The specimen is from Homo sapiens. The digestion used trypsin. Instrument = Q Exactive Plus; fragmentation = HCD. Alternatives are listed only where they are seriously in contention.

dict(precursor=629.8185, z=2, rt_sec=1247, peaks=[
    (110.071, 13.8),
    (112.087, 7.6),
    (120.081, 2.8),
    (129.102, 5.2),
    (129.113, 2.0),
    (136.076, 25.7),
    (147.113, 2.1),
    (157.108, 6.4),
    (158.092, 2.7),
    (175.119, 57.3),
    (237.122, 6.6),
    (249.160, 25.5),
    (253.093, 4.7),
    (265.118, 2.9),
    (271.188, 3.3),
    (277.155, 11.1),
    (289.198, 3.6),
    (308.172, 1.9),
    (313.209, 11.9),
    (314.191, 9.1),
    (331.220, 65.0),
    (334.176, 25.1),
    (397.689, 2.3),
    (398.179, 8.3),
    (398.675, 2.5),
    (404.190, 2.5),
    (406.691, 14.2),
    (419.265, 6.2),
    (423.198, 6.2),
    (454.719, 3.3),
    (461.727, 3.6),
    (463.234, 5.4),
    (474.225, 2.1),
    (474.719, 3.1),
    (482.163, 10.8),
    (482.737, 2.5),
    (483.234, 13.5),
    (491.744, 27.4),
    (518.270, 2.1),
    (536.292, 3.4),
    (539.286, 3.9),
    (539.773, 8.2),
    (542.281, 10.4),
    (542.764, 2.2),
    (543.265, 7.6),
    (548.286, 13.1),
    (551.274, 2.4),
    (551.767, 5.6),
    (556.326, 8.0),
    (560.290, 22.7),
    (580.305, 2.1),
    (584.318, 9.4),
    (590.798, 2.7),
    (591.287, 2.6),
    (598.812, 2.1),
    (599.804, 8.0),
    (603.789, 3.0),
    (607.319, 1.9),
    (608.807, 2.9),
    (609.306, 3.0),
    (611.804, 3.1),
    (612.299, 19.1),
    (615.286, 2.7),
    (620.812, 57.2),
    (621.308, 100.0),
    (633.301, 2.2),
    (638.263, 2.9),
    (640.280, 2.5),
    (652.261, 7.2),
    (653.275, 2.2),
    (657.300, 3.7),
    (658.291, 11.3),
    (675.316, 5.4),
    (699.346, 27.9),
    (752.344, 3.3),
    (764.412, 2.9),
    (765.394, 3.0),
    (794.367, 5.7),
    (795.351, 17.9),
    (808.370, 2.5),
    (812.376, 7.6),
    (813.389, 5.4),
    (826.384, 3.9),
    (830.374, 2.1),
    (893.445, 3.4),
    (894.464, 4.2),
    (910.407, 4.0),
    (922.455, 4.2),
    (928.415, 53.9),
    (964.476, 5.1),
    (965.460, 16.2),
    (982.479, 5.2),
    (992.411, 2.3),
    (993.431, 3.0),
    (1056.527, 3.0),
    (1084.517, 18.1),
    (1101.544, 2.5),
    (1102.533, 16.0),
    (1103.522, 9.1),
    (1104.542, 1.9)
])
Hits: {"YLGLHDNDRR": "99%"}
Molecular formula: C53H83N19O17 | Error: +0.8 ppm | Bonds covered: 9 of 9 | Residues the ladder does not order: none
Marked peaks: y1 +R at 175.119 | y2 +R at 331.220 | y4 +ND at 560.290 | y5 +D at 675.316 | y6 +H at 812.376 | y6^2 at 406.691 | y7^2 +L at 463.234 | y8 +G at 982.479 | y8^2 at 491.744 | y9^2 +L at 548.286 | b2 +YL at 277.155 | b3 +G at 334.176 | b5 +LH at 584.318 | b6 +D at 699.346 | b7 +N at 813.389 | b8 +D at 928.415 | b9 +R at 1084.517 | b9^2 at 542.764 | y1-H2O at 157.108 | y1-NH3 at 158.092 | y2-H2O at 313.209 | y2-NH3 at 314.191 | y4-H2O at 542.281 | y4-NH3 at 543.265 | y5-H2O at 657.300 | y5-NH3 at 658.291 | y6-H2O at 794.367 | y6-NH3 at 795.351 | y6-H2O^2 at 397.689 | y6-NH3^2 at 398.179 | y7-NH3^2 at 454.719 | y8-H2O at 964.476 | y8-NH3 at 965.460 | y8-H2O^2 at 482.737 | y8-NH3^2 at 483.234 | y9-H2O^2 at 539.286 | y9-NH3^2 at 539.773 | b8-H2O at 910.407 | a2 at 249.160 | a5 at 556.326 | a9 at 1056.527 | prec-H2O^2 at 620.812 | prec-NH3^2 at 621.308 | internal HD at 253.093 | internal GLH at 308.172 | internal GLHD at 423.198 | internal HDND at 482.163 | immonium H at 110.071 | immonium R-NH3 at 112.087 | immonium R at 129.113 | immonium Y at 136.076